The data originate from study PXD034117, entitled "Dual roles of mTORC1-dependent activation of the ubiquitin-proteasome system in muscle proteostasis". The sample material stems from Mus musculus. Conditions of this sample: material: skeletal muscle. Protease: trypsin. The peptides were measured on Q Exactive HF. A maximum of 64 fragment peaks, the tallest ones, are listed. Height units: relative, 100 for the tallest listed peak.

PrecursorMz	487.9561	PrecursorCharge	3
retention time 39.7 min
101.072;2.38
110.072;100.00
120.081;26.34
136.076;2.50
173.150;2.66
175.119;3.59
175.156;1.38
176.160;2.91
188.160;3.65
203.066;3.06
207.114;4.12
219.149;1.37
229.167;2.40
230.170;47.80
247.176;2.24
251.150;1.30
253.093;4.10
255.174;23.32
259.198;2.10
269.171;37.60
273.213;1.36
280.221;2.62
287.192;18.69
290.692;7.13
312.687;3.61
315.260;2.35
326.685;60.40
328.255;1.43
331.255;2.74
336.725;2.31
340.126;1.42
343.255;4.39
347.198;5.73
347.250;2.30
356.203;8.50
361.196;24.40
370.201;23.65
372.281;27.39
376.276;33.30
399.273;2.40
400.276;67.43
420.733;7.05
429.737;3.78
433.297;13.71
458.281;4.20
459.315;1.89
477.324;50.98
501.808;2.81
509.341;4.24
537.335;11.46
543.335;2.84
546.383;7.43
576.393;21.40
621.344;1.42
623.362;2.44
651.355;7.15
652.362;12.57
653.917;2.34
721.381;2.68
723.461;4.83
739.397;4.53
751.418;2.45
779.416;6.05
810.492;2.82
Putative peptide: [TMT6plex]-GIHDSFVTK[TMT6plex] - 0.99
Chemical formula: C61[13C]8H110N14[15N]2O18 | Calculated monoisotopic mass: 1460.8393 Da | Bond coverage: 8 of 8 | Species: Mus musculus
Identified fragments:
376.276 → y1
477.324 → y2
576.393 → y3
723.461 → y4
810.492 → y5
287.192 → b1
400.276 → b2
537.335 → b3
269.171 → b3++
652.362 → b4
326.685 → b4++
739.397 → b5
370.201 → b5++
459.315 → y2-H2O
721.381 → b5-H2O
361.196 → b5-H2O++
259.198 → a1
372.281 → a2
509.341 → a3
203.066 → DS internal
251.150 → IH internal
253.093 → HD internal
340.126 → HDS internal
110.072 → imm(H)
120.081 → imm(F)
230.170 → whole tag